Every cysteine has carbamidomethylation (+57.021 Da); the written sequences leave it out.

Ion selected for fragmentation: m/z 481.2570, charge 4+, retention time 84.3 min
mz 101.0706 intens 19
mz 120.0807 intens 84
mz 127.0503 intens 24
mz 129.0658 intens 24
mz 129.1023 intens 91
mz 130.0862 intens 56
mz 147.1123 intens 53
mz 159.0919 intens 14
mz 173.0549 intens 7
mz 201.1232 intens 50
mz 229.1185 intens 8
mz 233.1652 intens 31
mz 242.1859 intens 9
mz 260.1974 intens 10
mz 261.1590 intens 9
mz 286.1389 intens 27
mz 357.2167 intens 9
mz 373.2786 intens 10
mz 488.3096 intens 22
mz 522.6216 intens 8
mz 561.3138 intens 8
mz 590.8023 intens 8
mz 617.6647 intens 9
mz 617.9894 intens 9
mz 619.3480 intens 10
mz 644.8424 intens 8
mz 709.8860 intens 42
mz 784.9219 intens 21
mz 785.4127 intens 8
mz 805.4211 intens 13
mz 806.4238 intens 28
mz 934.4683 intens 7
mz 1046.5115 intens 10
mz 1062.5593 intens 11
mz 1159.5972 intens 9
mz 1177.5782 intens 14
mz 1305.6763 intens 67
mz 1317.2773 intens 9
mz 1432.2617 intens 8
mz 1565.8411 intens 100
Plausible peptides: {"AGDLFLKDKEWMDLLK": "firm, 99%"}
Modified residues: none
Monoisotopic mass: 1921.0019 Da
Error: -1.6 ppm
Bond coverage: 14 of 15
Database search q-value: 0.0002
From protein: Glutamate dehydrogenase (bb8, Q9VCN3)
Residues the ladder does not order: D3-L4
Ion assignments: 101.0706 (a(2)), 120.0807 (F immonium), 129.0658 (b(2)), 129.1023 (y(1)-H2O), 130.0862 (y(1)-NH3), 147.1123 (y(1)), 159.0919 (W immonium), 173.0549 (internal-GD), 201.1232 (internal-DL-CO), 229.1185 (internal-DL), 233.1652 (internal-LF-CO), 242.1859 (y(2)-H2O), 260.1974 (y(2)), 261.1590 (internal-LF), 286.1389 (internal-GDL), 373.2786 (y(3)), 488.3096 (y(4)), 522.6216 (y(12)^3), 617.6647 (y(15)^3), 619.3480 (y(5)), 644.8424 (y(10)-NH3^2), 709.8860 (y(11)^2), 805.4211 (y(6)), 934.4683 (y(7)), 1062.5593 (y(8)), 1159.5972 (y(9)-H2O), 1177.5782 (y(9)), 1305.6763 (y(10)), 1565.8411 (y(12))

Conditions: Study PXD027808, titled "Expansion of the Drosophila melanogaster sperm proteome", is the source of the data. Sampled organism(s): Drosophila melanogaster. Sample details: strain: w1118; material: sperm from seminal vesicles; time: 7 days old; medium: cornmeal medium. Protease used: trypsin. Note that the instrument was Q Exactive.